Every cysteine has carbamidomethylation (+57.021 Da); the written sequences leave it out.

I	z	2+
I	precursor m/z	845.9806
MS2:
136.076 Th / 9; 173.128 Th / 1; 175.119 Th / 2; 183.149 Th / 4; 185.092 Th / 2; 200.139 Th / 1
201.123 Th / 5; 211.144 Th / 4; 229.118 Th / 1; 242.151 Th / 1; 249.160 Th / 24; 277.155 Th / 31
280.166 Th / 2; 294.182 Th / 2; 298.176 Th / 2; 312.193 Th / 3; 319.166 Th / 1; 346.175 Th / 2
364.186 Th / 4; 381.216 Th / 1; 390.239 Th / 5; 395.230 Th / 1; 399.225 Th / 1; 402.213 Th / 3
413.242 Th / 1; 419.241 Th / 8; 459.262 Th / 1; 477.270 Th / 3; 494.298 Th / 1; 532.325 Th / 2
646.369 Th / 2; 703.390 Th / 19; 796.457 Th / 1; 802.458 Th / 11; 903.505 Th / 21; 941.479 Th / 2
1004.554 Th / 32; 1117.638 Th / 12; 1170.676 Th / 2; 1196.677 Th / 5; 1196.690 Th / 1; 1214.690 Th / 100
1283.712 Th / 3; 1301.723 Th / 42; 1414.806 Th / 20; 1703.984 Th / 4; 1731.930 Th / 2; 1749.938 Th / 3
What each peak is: 175.119 y(1) +R, 419.241 y(3) +PF, 532.325 y(4) +L, 646.369 y(5) +N, 703.390 y(6) +G, 802.458 y(7) +V, 903.505 y(8) +T, 1004.554 y(9) +T, 1117.638 y(10) +L, 1214.690 y(11) +P, 1301.723 y(12) +S, 1414.806 y(13) +L, 277.155 b(2) +LY, 390.239 b(3) +L, 477.270 b(4) +S, 402.213 y(3)-NH3, 1196.677 y(11)-H2O, 1283.712 y(12)-H2O, 459.262 b(4)-H2O, 249.160 a(2), 173.128 int. LS-CO, 183.149 int. PL-CO, 185.092 int. SP, 201.123 int. LS, 211.144 int. PL, 280.166 int. LSP-H2O, 294.182 int. PLT-H2O, 298.176 int. LSP, 312.193 int. PLT, 346.175 int. YLS-H2O, 364.186 int. YLS, 399.225 int. SPLT, 413.242 int. PLTT, 136.076 Y immonium
Proposed peptide: LYLSPLTTVGNLPFR
Reliability: very strong
Molecular formula: C80H127N19O21; Monoisotopic mass: 1689.9454 Da; Mass error: +0.7 ppm; Cleavages seen: 12 of 14

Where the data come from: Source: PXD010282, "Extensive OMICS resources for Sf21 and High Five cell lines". The study's record names Spodoptera frugiperda and Trichoplusia ni. Sample details: strain: High Five; material: cells; extract: tryptic peptides, high pH reversed-phase prefractionated; method: MaxQuant Andromeda peak list, HCD FTMS. Enzyme used for proteolysis: trypsin. The software merged each recognised isotope cluster into one peak at charge 1.